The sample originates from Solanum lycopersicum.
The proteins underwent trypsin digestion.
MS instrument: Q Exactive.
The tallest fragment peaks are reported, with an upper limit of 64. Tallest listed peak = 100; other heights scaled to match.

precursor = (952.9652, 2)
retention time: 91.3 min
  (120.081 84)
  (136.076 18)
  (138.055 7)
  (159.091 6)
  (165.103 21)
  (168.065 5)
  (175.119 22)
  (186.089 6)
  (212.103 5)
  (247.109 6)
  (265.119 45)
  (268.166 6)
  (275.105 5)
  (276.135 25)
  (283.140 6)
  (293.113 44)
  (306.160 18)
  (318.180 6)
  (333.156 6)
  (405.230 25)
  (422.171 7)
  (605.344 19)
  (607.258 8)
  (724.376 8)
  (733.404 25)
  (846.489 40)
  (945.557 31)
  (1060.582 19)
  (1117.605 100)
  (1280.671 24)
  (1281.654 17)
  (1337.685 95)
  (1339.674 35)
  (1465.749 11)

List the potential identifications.
  EYFQGYGDVLQTVVMR - 99%

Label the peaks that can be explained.
1117.61 (y10); 1337.69 (y12); 120.08 (immonium F); 265.12 (a2); 293.11 (b2); 846.49 (y7); 945.56 (y8); 405.23 (y3); 276.14 (int(FQ)); 733.40 (y6); 1280.67 (y11); 175.12 (y1); 605.34 (y5); 1060.58 (y9); 306.16 (y2); 136.08 (immonium Y); 1465.75 (y13); 607.26 (b5-H2O); 724.38 (y13-H2O++); 422.17 (b3-H2O); 186.09 (int(QG)); 333.16 (int(FQG)); 275.11 (b2-H2O)

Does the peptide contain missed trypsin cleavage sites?
No site was missed.

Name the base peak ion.
The m/z 1117.605 peak is y10, meaning the last 10 residues (GDVLQTVVMR), charge 1+.

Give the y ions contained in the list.
y1, y2, y3, y5, y6, y7, y8, y9, y10, y11, y12 and y13.